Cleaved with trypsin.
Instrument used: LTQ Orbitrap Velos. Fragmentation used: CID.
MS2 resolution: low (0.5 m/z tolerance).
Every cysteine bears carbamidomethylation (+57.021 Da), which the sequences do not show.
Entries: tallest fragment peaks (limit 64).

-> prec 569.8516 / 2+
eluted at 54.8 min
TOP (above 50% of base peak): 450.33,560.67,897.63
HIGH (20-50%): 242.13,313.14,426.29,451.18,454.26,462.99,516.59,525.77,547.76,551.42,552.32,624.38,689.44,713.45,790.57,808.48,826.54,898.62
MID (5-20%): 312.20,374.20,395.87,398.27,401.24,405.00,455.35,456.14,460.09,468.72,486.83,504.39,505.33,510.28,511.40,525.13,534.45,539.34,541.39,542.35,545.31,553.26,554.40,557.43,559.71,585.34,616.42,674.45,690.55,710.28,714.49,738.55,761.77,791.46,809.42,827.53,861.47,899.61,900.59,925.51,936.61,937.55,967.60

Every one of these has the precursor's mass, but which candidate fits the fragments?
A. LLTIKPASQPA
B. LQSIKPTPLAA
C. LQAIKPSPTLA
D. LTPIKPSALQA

Pick C, LQAIKPSPTLA. b and y ion matches: 1 for A, 3 for B, 13 for C and 8 for D.

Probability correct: 90%
Marked peaks: 897.63 is y_9; 560.67 is precursor-H2O^2; 426.29 is b_4; 898.62 is y_9 M+1; 242.13 is b_2; 313.14 is b_3; 713.45 is y_7; 826.54 is y_8; 936.61 is b_9; 585.34 is y_6; 554.40 is b_5; 398.27 is a_4; 401.24 is y_4; 714.49 is y_7 M+1; 827.53 is y_8 M+1; 738.55 is b_7; 937.55 is b_9 M+1